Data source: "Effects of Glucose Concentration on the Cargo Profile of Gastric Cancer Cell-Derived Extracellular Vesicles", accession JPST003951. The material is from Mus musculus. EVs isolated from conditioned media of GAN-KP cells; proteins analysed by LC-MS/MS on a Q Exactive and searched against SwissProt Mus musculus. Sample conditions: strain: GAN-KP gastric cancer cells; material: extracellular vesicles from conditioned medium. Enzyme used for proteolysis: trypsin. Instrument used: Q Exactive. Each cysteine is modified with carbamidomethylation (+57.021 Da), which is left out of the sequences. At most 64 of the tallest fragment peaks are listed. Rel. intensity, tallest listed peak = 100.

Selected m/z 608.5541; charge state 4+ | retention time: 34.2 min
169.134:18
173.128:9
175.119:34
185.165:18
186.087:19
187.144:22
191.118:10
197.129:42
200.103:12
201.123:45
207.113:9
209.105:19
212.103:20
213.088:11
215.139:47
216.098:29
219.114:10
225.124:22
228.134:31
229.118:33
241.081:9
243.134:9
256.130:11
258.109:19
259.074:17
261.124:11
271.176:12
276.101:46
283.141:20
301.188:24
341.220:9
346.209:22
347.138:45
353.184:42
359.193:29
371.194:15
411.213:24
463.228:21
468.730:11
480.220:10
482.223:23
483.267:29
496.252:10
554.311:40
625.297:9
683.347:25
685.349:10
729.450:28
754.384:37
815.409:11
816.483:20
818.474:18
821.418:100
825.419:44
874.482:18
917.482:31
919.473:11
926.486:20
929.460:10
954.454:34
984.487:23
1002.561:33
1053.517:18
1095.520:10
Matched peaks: 346.21 [y3 +AQK] | 483.27 [y4 +H] | 683.35 [y6 +EA] | 754.38 [y7 +A] | 825.42 [y8 +A] | 276.10 [b2 +M[+15.9949]Q] | 347.14 [b3 +A] | 468.73 [y9-18(2+)] | 212.10 [b2-64] | 259.07 [b2-17] | 283.14 [b3-64] | 256.13 [int. SPA] | 371.19 [int. VEAA]
Candidates, best first:
- M[+15.9949]QAFSPASSKVDLVEAAEAHAQK: 0.90
Elemental formula: C104H167N29O36S
Theoretical neutral mass: 2430.1849 Da
Error: +1.0 ppm
Bonds covered: 7 of 22
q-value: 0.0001
Measured neutral mass: 2430.187 Da
Order not shown by the fragments: M1-Q2, F4-E15, E18-A19, A21-K23